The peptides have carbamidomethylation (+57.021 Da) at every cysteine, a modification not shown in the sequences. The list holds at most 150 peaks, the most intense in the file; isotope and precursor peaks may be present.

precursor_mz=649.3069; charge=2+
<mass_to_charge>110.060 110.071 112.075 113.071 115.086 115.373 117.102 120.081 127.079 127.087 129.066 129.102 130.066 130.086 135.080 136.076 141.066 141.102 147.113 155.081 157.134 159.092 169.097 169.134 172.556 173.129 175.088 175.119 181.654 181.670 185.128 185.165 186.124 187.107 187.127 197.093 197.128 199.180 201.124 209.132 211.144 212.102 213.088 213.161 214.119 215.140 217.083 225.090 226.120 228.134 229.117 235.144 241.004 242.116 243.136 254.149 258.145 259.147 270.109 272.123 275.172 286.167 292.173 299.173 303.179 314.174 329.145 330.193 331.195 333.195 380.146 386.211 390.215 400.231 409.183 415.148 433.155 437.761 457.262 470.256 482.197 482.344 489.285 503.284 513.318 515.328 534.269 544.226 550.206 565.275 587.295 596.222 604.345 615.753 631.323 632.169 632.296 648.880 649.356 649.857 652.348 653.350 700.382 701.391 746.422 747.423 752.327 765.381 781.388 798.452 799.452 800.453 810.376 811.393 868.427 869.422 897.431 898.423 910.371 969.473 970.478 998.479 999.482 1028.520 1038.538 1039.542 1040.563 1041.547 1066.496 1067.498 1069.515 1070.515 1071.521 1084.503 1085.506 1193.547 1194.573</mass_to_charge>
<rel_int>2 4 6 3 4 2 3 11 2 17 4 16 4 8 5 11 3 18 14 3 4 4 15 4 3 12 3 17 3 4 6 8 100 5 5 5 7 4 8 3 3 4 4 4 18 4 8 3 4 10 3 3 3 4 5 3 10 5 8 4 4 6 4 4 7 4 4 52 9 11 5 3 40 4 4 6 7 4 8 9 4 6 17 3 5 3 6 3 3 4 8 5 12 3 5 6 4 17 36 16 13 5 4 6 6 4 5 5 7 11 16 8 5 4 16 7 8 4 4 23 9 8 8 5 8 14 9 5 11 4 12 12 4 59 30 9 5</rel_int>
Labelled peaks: 147.113 is y1 +K, 333.195 is y2 +W, 390.215 is y3 +G, 489.285 is y4 +V, 652.348 is y5 +Y, 781.388 is y6 +E, 868.427 is y7 +S, 969.473 is y8 +T, 1084.503 is y9 +D, 214.119 is b2 +NV, 329.145 is b3 +D, 129.102 is y1-H2O, 130.086 is y1-NH3, 1066.496 is y9-H2O, 197.093 is b2-NH3, 186.124 is a2, 380.146 is SEY internal, 433.155 is DTSE internal, 136.076 is imm(Y), 159.092 is imm(W), 187.127 is a2 iso1, 653.350 is y5 iso1, 970.478 is y8 iso1, 1067.498 is y9-H2O iso1, 1085.506 is y9 iso1
Suggested sequence: NVDTSEYVGWK
Certainty: very strong
Calculated monoisotopic mass: 1296.5986 Da | Intensity explained: 37% | Protein match: Probable CDP-diacylglycerol pyrophosphatase (cdh, P9WPG9) | Taxon: Mycobacterium tuberculosis

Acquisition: Origin (species): Mycobacterium tuberculosis H37Rv. The study uses induction of the ribosome-stalling toxin VapC4 in Mycobacterium tuberculosis to find newly synthesized proteins and help annotate open reading frames. A vapC4 expression plasmid was induced (or not) with anhydrotetracycline in a parental strain and a vapBC4 deletion strain, and nascent proteins were labelled and enriched. Peptides were produced with trypsin as the protease. Acquisition was done on Orbitrap Eclipse.